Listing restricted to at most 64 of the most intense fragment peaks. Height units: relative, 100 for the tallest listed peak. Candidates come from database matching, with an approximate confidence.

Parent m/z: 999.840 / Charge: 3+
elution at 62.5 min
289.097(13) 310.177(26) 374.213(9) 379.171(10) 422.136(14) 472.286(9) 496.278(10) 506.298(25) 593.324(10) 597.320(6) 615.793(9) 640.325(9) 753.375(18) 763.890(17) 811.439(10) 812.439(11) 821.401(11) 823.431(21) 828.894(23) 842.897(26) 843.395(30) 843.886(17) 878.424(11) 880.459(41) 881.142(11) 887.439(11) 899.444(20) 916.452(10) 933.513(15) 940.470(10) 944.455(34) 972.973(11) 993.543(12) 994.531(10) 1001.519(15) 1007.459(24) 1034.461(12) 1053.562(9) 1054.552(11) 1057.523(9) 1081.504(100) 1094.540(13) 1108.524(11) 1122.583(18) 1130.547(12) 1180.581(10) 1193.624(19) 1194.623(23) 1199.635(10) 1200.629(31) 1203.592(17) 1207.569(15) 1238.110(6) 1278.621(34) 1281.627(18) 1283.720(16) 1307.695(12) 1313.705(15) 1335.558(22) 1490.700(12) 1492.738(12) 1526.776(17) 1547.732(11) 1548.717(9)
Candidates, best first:
#1 DDHTSRPLWVAPDGHIFLEAFSPVYK | 99%
Protein: General transcription and DNA repair factor IIH helicase/translocase subunit XPB (ERCC3, P19447) | Protein positions: 69-94 | Observed mass: 2996.498 Da
Fragment ions: 310.177 -> y2 | 506.298 -> y4 | 593.324 -> y5 | 811.439 -> y7 | 842.897 -> b15++ | 843.395 -> b15++ iso1 | 887.439 -> y16-NH3++ | 899.444 -> b16++ | 940.470 -> y8 | 972.973 -> b17++ | 1053.562 -> y9 | 1108.524 -> b9 | 1200.629 -> y10 | 1207.569 -> b10 | 1238.110 -> b22-NH3++ | 1278.621 -> b11 | 1313.705 -> y11 | 1490.700 -> b13 | 1547.732 -> b14

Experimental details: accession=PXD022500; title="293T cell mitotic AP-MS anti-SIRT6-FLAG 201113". The sample comes from Homo sapiens. Recorded for this sample: strain: HEK293T; material: cells; treatment: paclitaxel (mitotic arrest); time: mitosis; medium: DMEM with 10% fetal bovine serum; extract: anti-FLAG immunoprecipitation, in-gel digest. Cleaved with trypsin. The instrument was Q Exactive HF, and the fragmentation method was HCD.